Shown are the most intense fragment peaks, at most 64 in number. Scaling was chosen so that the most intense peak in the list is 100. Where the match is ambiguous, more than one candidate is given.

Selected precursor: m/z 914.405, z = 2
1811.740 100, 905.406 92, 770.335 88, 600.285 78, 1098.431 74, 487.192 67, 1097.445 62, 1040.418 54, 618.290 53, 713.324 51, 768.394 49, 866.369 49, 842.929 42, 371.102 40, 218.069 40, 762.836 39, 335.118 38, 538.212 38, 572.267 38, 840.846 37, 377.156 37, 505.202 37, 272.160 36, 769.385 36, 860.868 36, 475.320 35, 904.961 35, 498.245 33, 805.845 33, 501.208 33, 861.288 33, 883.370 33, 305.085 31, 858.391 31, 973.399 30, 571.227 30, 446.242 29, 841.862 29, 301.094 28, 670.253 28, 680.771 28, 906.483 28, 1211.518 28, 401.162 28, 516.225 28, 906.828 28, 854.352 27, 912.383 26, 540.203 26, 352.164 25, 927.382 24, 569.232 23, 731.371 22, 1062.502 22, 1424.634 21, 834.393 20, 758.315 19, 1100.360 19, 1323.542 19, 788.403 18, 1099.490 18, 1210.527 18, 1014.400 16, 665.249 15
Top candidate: SGC(cam)VTIIGGGDTATC(cam)C(cam)AK
P(correct): 90%
Modifications: carbamidomethylation on C3, carbamidomethylation on C15 and carbamidomethylation on C16
Molecular formula: C71H122N22O28S3
Intensity explained: 24%
Bonds covered: 6 of 17
Precursor neutral mass: 1826.795 Da
Fragment matches: 905.406 -> prec-H2O++, 600.285 -> b6-H2O, 487.192 -> b5-H2O, 1097.445 -> y11, 1040.418 -> y10, 618.290 -> b6, 538.212 -> y4, 505.202 -> b5, 731.371 -> b7, 1424.634 -> y14, 788.403 -> b8, 1210.527 -> y12

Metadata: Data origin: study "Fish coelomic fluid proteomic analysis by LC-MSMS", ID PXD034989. For digestion, trypsin was used. Instrument used: timsTOF Pro.